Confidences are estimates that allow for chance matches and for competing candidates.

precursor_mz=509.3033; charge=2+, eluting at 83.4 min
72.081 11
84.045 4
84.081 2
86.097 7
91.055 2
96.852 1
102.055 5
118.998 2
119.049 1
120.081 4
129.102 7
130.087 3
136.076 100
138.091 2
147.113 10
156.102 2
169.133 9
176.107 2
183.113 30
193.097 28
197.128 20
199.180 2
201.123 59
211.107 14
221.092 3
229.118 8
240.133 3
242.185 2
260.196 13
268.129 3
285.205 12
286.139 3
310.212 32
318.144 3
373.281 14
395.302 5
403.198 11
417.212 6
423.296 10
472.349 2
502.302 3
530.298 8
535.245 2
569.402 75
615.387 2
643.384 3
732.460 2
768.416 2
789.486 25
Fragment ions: imm(V) 72.081, imm(E-H2O) 84.045, imm(K-NH3) 84.081, imm(L/I) 86.097, a1 102.055, y1-H2O 129.102, y1-NH3 130.087, imm(Y) 136.076, y1 147.113, int PV-CO 169.133, int GY-CO 193.097, int PV 197.128, a2 201.123, b2-H2O 211.107, int GY 221.092, b2 229.118, y2-H2O 242.185, y2 260.196, b3-H2O 268.129, y5++ 285.205, b3 286.139, int PVI 310.212, int GYP 318.144, y3 373.281, int VGYP 417.212, int PVII 423.296, y4 472.349, y5 569.402, y6 732.460, y7 789.486
Best hit: EVGYPVIIK
Confidence: 99%
Modified residues: none; Formula: C49H80N10O13; Theoretical neutral mass: 1016.5906 Da; Precursor error: +1.4 ppm; Explained intensity: 85%; Bond coverage: 7 of 8; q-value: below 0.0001; Organism: Pseudomonas aeruginosa; Observed mass: 1016.592 Da; Stretches of unproven order: E1-V2

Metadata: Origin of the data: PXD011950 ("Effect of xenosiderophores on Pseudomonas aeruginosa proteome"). This sample is of Pseudomonas aeruginosa PAO1 origin. Sample details: strain: PAO1; material: cell lysate; medium: iron-starvation medium. Proteins were digested with trypsin. Which instrument? Q Exactive.